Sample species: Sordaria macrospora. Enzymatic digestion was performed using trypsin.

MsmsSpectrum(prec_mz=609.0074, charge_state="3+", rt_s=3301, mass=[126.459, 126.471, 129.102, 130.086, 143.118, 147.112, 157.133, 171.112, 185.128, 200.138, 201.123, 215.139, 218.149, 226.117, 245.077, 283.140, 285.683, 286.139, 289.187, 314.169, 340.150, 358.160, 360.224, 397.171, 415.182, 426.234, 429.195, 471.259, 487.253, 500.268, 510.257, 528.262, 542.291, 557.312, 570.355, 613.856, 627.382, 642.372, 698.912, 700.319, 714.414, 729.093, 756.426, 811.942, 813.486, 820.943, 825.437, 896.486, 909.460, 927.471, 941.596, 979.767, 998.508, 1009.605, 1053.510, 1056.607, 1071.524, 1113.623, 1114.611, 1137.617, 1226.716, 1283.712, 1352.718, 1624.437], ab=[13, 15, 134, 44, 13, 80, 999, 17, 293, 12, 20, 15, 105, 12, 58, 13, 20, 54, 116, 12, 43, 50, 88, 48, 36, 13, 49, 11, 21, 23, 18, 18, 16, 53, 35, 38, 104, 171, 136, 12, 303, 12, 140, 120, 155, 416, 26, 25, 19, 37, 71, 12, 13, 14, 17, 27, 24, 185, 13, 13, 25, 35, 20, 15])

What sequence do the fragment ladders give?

With m/z 609.0074 and charge 3+, the precursor has a neutral mass of 1824.000 Da.

y ions: C-terminus first, starting mass water plus a proton (19.018):
y1 147.112: +128.094 = K
y2 218.149: +71.037 = A
y3 289.187: +71.038 = A
y4 360.224: +71.037 = A
y6 570.355: +210.131 = a gap (could be L/I + P, in either order)
y7 627.382: +57.027 = G
y8 714.414: +87.032 = S
y9 813.486: +99.072 = V
y10 941.596: +128.110 = K
y11 1056.607: +115.011 = D
y12 1113.623: +57.016 = G
y13 1226.716: +113.093 = L/I
Beyond the last y ion, up to the whole peptide (MH+): 598.29 = residues not identified by this step

b ladder from the N-terminus, baseline proton = 1.007:
b2 185.128: +184.121 = a gap (could be A + L/I, in either order)
b3 314.169: +129.041 = E
b4 429.195: +115.026 = D
b5 542.291: +113.096 = L/I
b? 1352.718: +810.427 = residues not identified by this step

b 542.291 plus y 1226.716 differs from the neutral mass plus two protons by 57.01 = G
b 1352.718 plus y 570.355 differs from the neutral mass plus two protons by 97.06 = P
b 1352.718 plus y 360.224 differs from the neutral mass plus two protons by 113.07 = L/I

Result: [gap 184.121]EDLGLGDKVSGPLAAAK, incomplete where a mass is shown. Leu and Ile weigh the same, so both are written L.

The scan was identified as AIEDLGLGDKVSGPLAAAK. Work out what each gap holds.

184.121: AI, 184.121 by calculation
Whole peptide: calculated 1823.999 Da, measured 1824.000.

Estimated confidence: very high
Labelled peaks: 147.112: y1, 218.149: y2, 289.187: y3, 360.224: y4, 570.355: y6, 285.683: y6^2+, 627.382: y7, 714.414: y8, 813.486: y9, 941.596: y10, 1056.607: y11, 1113.623: y12, 557.312: y12^2+, 1226.716: y13, 613.856: y13^2+, 1283.712: y14, 642.372: y14^2+, 698.912: y15^2+, 756.426: y16^2+, 820.943: y17^2+, 185.128: b2, 314.169: b3, 429.195: b4, 542.291: b5, 1352.718: b14, 129.102: y1-H2O, 130.086: y1-NH3, 200.138: y2-H2O, 201.123: y2-NH3, 811.942: y17-H2O^2+, 157.133: a2, 143.118: int. LG-CO, 171.112: int. LG, 245.077: int. ED, 286.139: int. DLG, 340.150: int. IED-H2O, 358.160: int. IED, 415.182: int. EDLG